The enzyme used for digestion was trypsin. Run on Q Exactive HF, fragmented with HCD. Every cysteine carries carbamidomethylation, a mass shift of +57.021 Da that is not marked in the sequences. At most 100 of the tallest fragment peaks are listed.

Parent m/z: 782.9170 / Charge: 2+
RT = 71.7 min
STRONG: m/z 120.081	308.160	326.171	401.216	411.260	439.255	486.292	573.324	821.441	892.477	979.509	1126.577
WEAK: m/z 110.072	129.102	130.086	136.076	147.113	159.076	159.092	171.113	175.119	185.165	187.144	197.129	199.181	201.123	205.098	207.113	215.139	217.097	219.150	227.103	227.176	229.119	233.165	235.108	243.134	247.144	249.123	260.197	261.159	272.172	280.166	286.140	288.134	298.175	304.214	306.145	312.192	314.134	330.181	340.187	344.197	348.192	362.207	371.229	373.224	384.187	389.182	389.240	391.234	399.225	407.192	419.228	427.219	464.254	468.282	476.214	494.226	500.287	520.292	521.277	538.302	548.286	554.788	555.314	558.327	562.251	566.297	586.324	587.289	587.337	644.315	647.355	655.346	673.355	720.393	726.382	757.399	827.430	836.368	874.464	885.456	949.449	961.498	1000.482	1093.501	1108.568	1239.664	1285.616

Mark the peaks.
147.113  y1
260.197  y2
389.240  y3
486.292  y4
573.324  y5
720.393  y6
821.441  y7
892.477  y8
979.509  y9
1126.577  y10
1239.664  y11
326.171  b3
439.255  b4
586.324  b5
673.355  b6
129.102  y1-H2O
130.086  y1-NH3
371.229  y3-H2O
468.282  y4-H2O
555.314  y5-H2O
874.464  y8-H2O
961.498  y9-H2O
1108.568  y10-H2O
554.788  y10-H2O^2+
308.160  b3-H2O
655.346  b6-H2O
726.382  b7-H2O
827.430  b8-H2O
298.175  a3
411.260  a4
558.327  a5
159.076  int SA
199.181  int LL-CO
207.113  int FS-CO
217.097  int FS-H2O
227.103  int PE
227.176  int LL
233.165  int LF-CO
235.108  int FS
243.134  int EI
249.123  int TF
261.159  int LF
288.134  int FSA-H2O
306.145  int FSA
314.134  int SPE
330.181  int LFS-H2O
340.187  int PEI
348.192  int LFS
407.192  int FSAT
419.228  int LFSA
427.219  int SPEI
120.081  Imm-F

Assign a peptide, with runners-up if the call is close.
  [Gln->pyro-Glu]-QTLLFSATFSPEIK (confidence 99%)
Likely interfering peptide: ITEYAEELLGDLDQLGWPER (3+), giving y1 175.119, b2 215.139, y3 401.216, y4 587.289, y5 644.315, y6 757.399, b7 836.368, y7 885.456, b8 949.449, y8 1000.482, y11 1285.616